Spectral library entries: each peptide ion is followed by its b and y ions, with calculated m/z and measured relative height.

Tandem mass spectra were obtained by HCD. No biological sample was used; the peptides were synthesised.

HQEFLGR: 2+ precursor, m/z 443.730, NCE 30
175.119 ... 1225 [y1]; 232.140 ... 700 [y2];
266.125 ... 3232 [b2]; 345.224 ... 498 [y3];
375.201 ... 163 [y6^2]; 395.167 ... 378 [b3];
492.293 ... 2507 [y4]; 542.236 ... 415 [b4];
621.336 ... 7934 [y5]; 655.320 ... 348 [b5];
712.341 ... 278 [b6]; 749.394 ... 9999 [y6]

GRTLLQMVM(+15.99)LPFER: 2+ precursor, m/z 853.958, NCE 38
175.119 ... 9999 [y1]; 214.130 ... 1886 [b2];
304.162 ... 831 [y2]; 315.178 ... 577 [b3];
400.726 ... 597 [b7^2]; 541.346 ... 1230 [b5];
548.283 ... 4221 [y4]; 661.367 ... 1640 [y5];
669.404 ... 1085 [b6]; 800.445 ... 3518 [b7];
808.402 ... 579 [y6]; 899.513 ... 1341 [b8];
1038.511 ... 904 [y8]; 1166.570 ... 831 [y9];
1279.654 ... 602 [y10]

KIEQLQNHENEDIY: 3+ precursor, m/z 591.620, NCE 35
182.081 ... 9999 [y1]; 242.186 ... 473 [b2];
295.165 ... 259 [y2]; 371.229 ... 433 [b3];
496.270 ... 531 [b8^2]; 499.287 ... 327 [b4];
560.791 ... 1172 [b9^2]; 612.372 ... 407 [b5];
617.812 ... 1263 [b10^2]; 682.334 ... 1380 [b11^2];
739.847 ... 7035 [b12^2]; 796.389 ... 356 [b13^2];
854.473 ... 321 [b7]; 991.532 ... 264 [b8];
1120.575 ... 176 [b9]

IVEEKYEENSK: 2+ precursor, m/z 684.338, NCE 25
147.113 ... 1088 [y1]; 213.160 ... 6811 [b2];
234.145 ... 1341 [y2]; 342.202 ... 2284 [b3];
348.188 ... 2082 [y3]; 449.219 ... 304 [y7^2];
471.245 ... 1974 [b4]; 477.230 ... 1653 [y4];
513.741 ... 1456 [y8^2]; 567.769 ... 79 [b9^2];
578.262 ... 9999 [y9^2]; 599.340 ... 1211 [b5];
606.273 ... 1910 [y5]; 611.285 ... 150 [b10^2];
627.796 ... 7533 [y10^2]; 762.403 ... 865 [b6];
769.336 ... 6298 [y6]; 891.446 ... 962 [b7];
897.431 ... 2954 [y7]; 1020.488 ... 1133 [b8];
1026.474 ... 3117 [y8]; 1134.531 ... 443 [b9];
1155.516 ... 6840 [y9]; 1221.563 ... 593 [b10];
1254.585 ... 483 [y10]

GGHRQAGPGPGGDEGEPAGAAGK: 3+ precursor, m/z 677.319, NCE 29
147.113 ... 654 [y1]; 204.134 ... 2357 [y2];
252.109 ... 529 [b3]; 275.171 ... 2191 [y3];
286.164 ... 1343 [y7^2]; 304.157 ... 235 [b6^2];
332.667 ... 1866 [b7^2]; 346.208 ... 705 [y4];
381.194 ... 1626 [b8^2]; 403.230 ... 1522 [y5];
408.210 ... 1462 [b4]; 409.704 ... 6528 [b9^2];
458.231 ... 2292 [b10^2]; 474.267 ... 557 [y6];
486.742 ... 3535 [b11^2]; 515.252 ... 2390 [b12^2];
536.269 ... 772 [b5]; 571.320 ... 9999 [y7];
572.766 ... 4799 [b13^2]; 606.778 ... 9750 [y14^2];
635.289 ... 510 [y15^2]; 637.287 ... 4411 [b14^2];
664.327 ... 7465 [b7]; 665.798 ... 1260 [b15^2];
683.815 ... 6650 [y16^2]; 700.362 ... 895 [y8];
712.326 ... 3281 [y17^2]; 730.319 ... 6425 [b16^2];
747.845 ... 302 [y18^2]; 757.384 ... 5122 [y9];
761.380 ... 259 [b8]; 778.845 ... 342 [b17^2];
814.364 ... 787 [b18^2]; 818.402 ... 8095 [b9];
842.875 ... 760 [b19^2]; 878.393 ... 2073 [b20^2];
886.427 ... 3137 [y10]; 889.924 ... 1867 [y20^2];
913.912 ... 903 [b21^2]; 942.423 ... 839 [b22^2];
972.476 ... 354 [b11]; 1001.453 ... 1691 [y11];
1029.497 ... 258 [b12]; 1058.475 ... 2273 [y12];
1115.496 ... 2634 [y13]; 1144.524 ... 496 [b13];
1212.549 ... 2169 [y14]; 1269.571 ... 1891 [y15];
1459.631 ... 622 [b16]

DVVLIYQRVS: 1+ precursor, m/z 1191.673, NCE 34
205.118 ... 175 [y2]; 215.103 ... 1844 [b2];
314.171 ... 9174 [b3]; 361.219 ... 887 [y3];
427.255 ... 9999 [b4]; 489.278 ... 923 [y4];
540.339 ... 3952 [b5]; 652.341 ... 1069 [y5];
703.403 ... 848 [b6]; 765.425 ... 656 [y6];
831.461 ... 213 [b7]; 878.509 ... 437 [y7];
977.578 ... 359 [y8]; 987.562 ... 5444 [b8];
1076.646 ... 6396 [y9]; 1086.631 ... 2396 [b9]

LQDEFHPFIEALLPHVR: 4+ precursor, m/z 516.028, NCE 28
175.119 ... 424 [y1]; 206.127 ... 333 [y3^2];
242.150 ... 1512 [b2]; 254.653 ... 3479 [y4^2];
274.187 ... 145 [y2]; 311.195 ... 631 [y5^2];
403.256 ... 147 [y7^2]; 411.246 ... 580 [y3];
431.256 ... 516 [y11^3]; 467.777 ... 79 [y8^2];
476.942 ... 119 [y12^3]; 486.219 ... 89 [b4];
507.738 ... 136 [b8^2]; 508.299 ... 9999 [y4];
524.319 ... 101 [y9^2]; 568.979 ... 132 [y14^3];
607.321 ... 1734 [y15^3]; 621.383 ... 1390 [y5];
628.801 ... 580 [b10^2]; 646.380 ... 823 [y11^2];
650.007 ... 282 [y16^3]; 664.320 ... 1017 [b11^2];
720.862 ... 271 [b12^2]; 734.467 ... 649 [y6];
805.504 ... 412 [y7]; 934.547 ... 591 [y8];
1327.632 ... 347 [b11]

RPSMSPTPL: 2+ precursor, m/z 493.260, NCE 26
132.102 ... 139 [y1]; 229.155 ... 9999 [y2];
254.161 ... 47 [b2]; 280.136 ... 36 [b5^2];
328.663 ... 83 [b6^2]; 330.202 ... 79 [y3];
379.187 ... 186 [b7^2]; 427.255 ... 118 [y4];
427.713 ... 162 [b8^2]; 472.234 ... 186 [b4];
514.287 ... 49 [y5]; 559.266 ... 768 [b5];
656.318 ... 33 [b6]; 757.366 ... 8119 [b7]

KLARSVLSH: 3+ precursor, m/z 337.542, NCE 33
156.077 ... 9999 [y1]; 243.109 ... 1566 [y2];
356.193 ... 288 [y3]; 385.219 ... 821 [y7^2];
441.761 ... 1106 [y8^2]

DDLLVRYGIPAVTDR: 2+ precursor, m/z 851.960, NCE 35
175.119 ... 7304 [y1]; 231.061 ... 687 [b2];
290.146 ... 362 [y2]; 344.145 ... 4082 [b3];
391.194 ... 482 [y3]; 457.229 ... 1455 [b4];
466.745 ... 62 [b8^2]; 490.262 ... 261 [y4];
523.287 ... 82 [b9^2]; 556.298 ... 322 [b5];
561.299 ... 136 [y5]; 571.814 ... 114 [b10^2];
574.315 ... 396 [y10^2]; 607.332 ... 40 [b11^2];
623.849 ... 376 [y11^2]; 656.867 ... 23 [b12^2];
658.352 ... 2320 [y6]; 680.391 ... 353 [y12^2];
707.390 ... 32 [b13^2]; 712.399 ... 674 [b6];
736.933 ... 9999 [y13^2]; 771.436 ... 258 [y7];
794.446 ... 4045 [y14^2]; 828.457 ... 1499 [y8];
875.462 ... 115 [b7]; 932.484 ... 406 [b8];
991.521 ... 1824 [y9]; 1045.568 ... 1254 [b9];
1213.658 ... 591 [b11]; 1312.726 ... 304 [b12];
1413.774 ... 255 [b13]; 1528.801 ... 1416 [b14]